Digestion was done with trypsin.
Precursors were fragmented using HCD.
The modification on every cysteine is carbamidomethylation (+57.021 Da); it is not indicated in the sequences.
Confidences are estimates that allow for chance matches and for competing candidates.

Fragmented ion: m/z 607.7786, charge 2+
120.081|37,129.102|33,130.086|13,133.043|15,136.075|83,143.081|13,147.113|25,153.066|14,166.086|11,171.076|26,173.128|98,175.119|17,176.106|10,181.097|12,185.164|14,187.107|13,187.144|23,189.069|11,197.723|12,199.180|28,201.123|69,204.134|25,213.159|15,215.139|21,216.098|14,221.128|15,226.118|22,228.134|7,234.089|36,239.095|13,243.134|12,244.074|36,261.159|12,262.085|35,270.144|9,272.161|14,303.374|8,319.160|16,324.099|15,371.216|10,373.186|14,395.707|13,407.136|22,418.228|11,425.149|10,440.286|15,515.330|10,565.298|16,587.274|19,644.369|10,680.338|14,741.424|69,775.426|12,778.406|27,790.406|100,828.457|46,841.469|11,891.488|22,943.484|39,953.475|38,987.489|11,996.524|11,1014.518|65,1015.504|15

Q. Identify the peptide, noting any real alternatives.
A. CTYPQFVDGK
Certainty: 0.99

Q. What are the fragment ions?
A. F immonium (120.081); y1-18 (129.102); y1-17 (130.086); a1 (133.043); Y immonium (136.075); y1 (147.113); y2-17 (187.107); y2 (204.134); a2 (234.089); b2-18 (244.074); b2 (262.085); y3 (319.160); PQF internal (373.186); y7^2+ (395.707); b3-18 (407.136); y4 (418.228); b3 (425.149); y5 (565.298); y7 (790.406); y8 (953.475)

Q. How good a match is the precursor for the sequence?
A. The calculated m/z is 607.7792, so the error is -0.9 ppm.